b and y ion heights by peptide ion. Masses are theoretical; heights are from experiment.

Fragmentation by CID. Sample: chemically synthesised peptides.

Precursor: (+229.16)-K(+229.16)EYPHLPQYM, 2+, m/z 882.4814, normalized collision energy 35
313.122[10] (y2)
441.180[10] (y3)
538.233[330] (y4)
557.326[440] (b5^2+)
587.428[70] (b1)
613.869[340] (b6^2+)
651.317[80] (y5)
662.395[50] (b7^2+)
716.471[220] (b2)
726.424[250] (b8^2+)
788.376[30] (y6)
807.956[360] (b9^2+)
976.587[20] (b4)
1048.492[40] (y8)
1113.646[340] (b5)
1177.535[10] (y9)
1226.730[999] (b6)

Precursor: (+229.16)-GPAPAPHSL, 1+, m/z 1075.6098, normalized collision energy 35
356.193[10] (y3)
384.244[30] (b2)
453.246[140] (y4)
455.282[400] (b3)
524.283[10] (y5)
552.334[80] (b4)
621.336[290] (y6)
623.371[999] (b5)
692.373[30] (y7)
720.424[20] (b6)
789.425[310] (y8)
857.483[460] (b7)
944.515[330] (b8)

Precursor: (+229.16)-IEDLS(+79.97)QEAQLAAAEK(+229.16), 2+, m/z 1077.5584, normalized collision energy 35
343.254[100] (b1)
376.276[999] (y1)
472.297[140] (b2)
480.290[30] (y7^2+)
505.318[230] (y2)
515.808[30] (y8^2+)
576.355[150] (y3)
580.330[40] (y9^2+)
587.324[480] (b3)
644.359[140] (y10^2+)
647.393[190] (y4)
700.408[230] (b4)
718.430[310] (y5)
727.858[110] (y11^2+)
784.400[170] (y12^2+)
831.514[360] (y6)
841.914[170] (y13^2+)
867.406[220] (b5)
906.435[360] (y14^2+)
959.572[649] (y7)
995.465[629] (b6)
1030.609[899] (y8)
1124.507[160] (b7)
1159.652[310] (y9)
1195.545[180] (b8)
1287.711[290] (y10)
1323.603[160] (b9)
1436.687[180] (b10)
1454.709[50] (y11)
1507.724[140] (b11)
1567.793[140] (y12)
1578.761[50] (b12)
1649.798[70] (b13)
1682.820[70] (y13)
1778.841[270] (b14)

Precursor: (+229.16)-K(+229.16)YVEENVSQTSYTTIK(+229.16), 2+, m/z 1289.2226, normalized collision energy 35
376.276[60] (y1)
489.360[90] (y2)
587.428[200] (b1)
590.407[110] (y3)
691.455[160] (y4)
750.491[210] (b2)
768.427[20] (b9^2+)
800.425[40] (y12^2+)
818.951[30] (b10^2+)
849.560[180] (b3)
854.518[70] (y5)
862.467[60] (b11^2+)
864.946[30] (y13^2+)
941.551[220] (y6)
943.999[80] (b12^2+)
978.602[290] (b4)
994.522[20] (b13^2+)
996.012[10] (y15^2+)
1042.598[300] (y7)
1045.046[270] (b14^2+)
1101.588[70] (b15^2+)
1107.645[170] (b5)
1170.657[160] (y8)
1221.688[220] (b6)
1257.689[999] (y9)
1320.756[340] (b7)
1356.757[80] (y10)
1407.788[90] (b8)
1470.800[230] (y11)
1535.847[280] (b9)
1599.843[180] (y12)
1636.895[100] (b10)
1723.927[100] (b11)
1728.885[170] (y13)
1827.954[110] (y14)
1886.990[80] (b12)
1988.038[110] (b13)
1991.017[240] (y15)

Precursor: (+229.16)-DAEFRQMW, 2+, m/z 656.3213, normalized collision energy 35
205.097[41] (y1)
336.138[61] (y2)
345.197[367] (b1)
416.234[184] (b2)
424.727[347] (b5^2+)
464.196[20] (y3)
488.756[347] (b6^2+)
545.277[999] (b3)
554.276[918] (b7^2+)
620.297[163] (y4)
692.345[163] (b4)
767.366[856] (y5)
848.446[122] (b5)
896.408[102] (y6)
967.445[428] (y7)
976.505[20] (b6)
1107.545[41] (b7)

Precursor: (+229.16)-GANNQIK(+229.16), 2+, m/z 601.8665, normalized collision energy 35
287.192[237] (b1)
358.229[210] (b2)
376.276[999] (y1)
458.774[53] (y6^2+)
472.272[263] (b3)
489.360[368] (y2)
586.315[368] (b4)
617.418[105] (y3)
714.373[473] (b5)
731.461[158] (y4)
827.457[526] (b6)
845.504[368] (y5)
916.541[105] (y6)

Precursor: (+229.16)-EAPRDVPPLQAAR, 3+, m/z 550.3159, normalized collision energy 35
175.119[70] (y1)
246.156[10] (y2)
317.193[20] (y3)
328.198[60] (y6^2+)
342.206[150] (b4^2+)
359.213[140] (b1)
376.724[360] (y7^2+)
399.719[999] (b5^2+)
430.250[180] (b2)
445.252[50] (y4)
449.253[270] (b6^2+)
497.780[80] (b7^2+)
527.303[40] (b3)
558.336[20] (y5)
602.848[260] (b9^2+)
610.349[70] (y11^2+)
645.867[420] (y12^2+)
655.389[250] (y6)
666.877[500] (b10^2+)
702.396[460] (b11^2+)
737.914[340] (b12^2+)
752.441[599] (y7)
798.431[30] (b5)
851.510[330] (y8)
897.499[30] (b6)
966.537[100] (y9)
1204.689[20] (b9)

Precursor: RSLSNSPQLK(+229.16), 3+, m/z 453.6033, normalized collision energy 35
222.632[18] (b4^2+)
244.140[18] (b2)
245.184[105] (y2^2+)
309.213[35] (y3^2+)
323.169[88] (b6^2+)
357.224[999] (b3)
371.696[105] (b7^2+)
376.276[946] (y1)
401.255[193] (y5^2+)
435.725[701] (b8^2+)
444.257[280] (b4)
489.360[631] (y2)
492.267[631] (b9^2+)
501.793[70] (y7^2+)
558.299[175] (b5)
601.851[123] (y9^2+)
617.418[123] (y3)
645.331[596] (b6)
714.471[53] (y4)
870.443[70] (b8)

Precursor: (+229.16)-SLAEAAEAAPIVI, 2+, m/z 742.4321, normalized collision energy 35
441.307[345] (y4)
512.344[91] (y5)
583.381[36] (y6)
712.424[36] (y7)
772.440[36] (b6)
901.483[55] (b7)
972.520[164] (b8)
1043.557[999] (b9)
1253.694[36] (b11)

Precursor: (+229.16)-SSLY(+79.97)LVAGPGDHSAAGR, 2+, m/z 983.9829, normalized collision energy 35
317.202[30] (b1)
374.215[40] (y4)
385.681[10] (y8^2+)
404.234[60] (b2)
461.247[70] (y5)
498.236[20] (y11^2+)
517.318[80] (b3)
547.771[20] (y12^2+)
598.306[999] (y6)
604.313[20] (y13^2+)
713.333[60] (y7)
753.863[40] (b12^2+)
760.348[200] (b4)
770.354[50] (y8)
782.369[20] (y15^2+)
797.379[30] (b13^2+)
825.885[60] (y16^2+)
832.898[20] (b14^2+)
867.407[280] (y9)
868.416[150] (b15^2+)
873.432[270] (b5)
896.927[70] (b16^2+)
924.428[719] (y10)
972.500[270] (b6)
995.465[420] (y11)
1043.538[500] (b7)
1094.534[200] (y12)
1100.559[220] (b8)
1197.612[10] (b9)
1207.618[130] (y13)
1254.633[40] (b10)
1369.660[649] (b11)
1450.647[50] (y14)
1506.719[50] (b12)
1563.732[50] (y15)
1593.751[10] (b13)
1650.764[60] (y16)
1664.788[20] (b14)
1735.825[30] (b15)
1792.847[40] (b16)

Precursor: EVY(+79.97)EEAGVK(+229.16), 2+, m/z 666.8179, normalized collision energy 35
376.276[999] (y1)
472.148[40] (b3)
475.344[160] (y2)
532.366[539] (y3)
552.762[60] (y7^2+)
601.191[60] (b4)
602.297[60] (y8^2+)
603.403[280] (y4)
730.233[80] (b5)
732.445[90] (y5)
801.270[100] (b6)
858.292[70] (b7)
861.488[60] (y6)
957.360[370] (b8)
1104.518[40] (y7)